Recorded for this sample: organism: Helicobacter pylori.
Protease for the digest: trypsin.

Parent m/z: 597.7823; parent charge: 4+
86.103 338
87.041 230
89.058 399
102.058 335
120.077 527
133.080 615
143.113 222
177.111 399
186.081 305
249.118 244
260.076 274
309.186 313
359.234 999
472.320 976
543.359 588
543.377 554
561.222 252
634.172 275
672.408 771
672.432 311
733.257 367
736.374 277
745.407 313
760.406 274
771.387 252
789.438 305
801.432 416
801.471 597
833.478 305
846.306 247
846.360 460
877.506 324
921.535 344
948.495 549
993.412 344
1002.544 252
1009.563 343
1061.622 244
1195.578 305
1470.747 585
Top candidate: AVNASDGMTASFSFLEHSFLEK
P(correct): 60%
Observed mass: 2387.100 Da
Peak labels:
y6	760.406
y8	1002.544
y12	1470.747
y13²⁺	771.387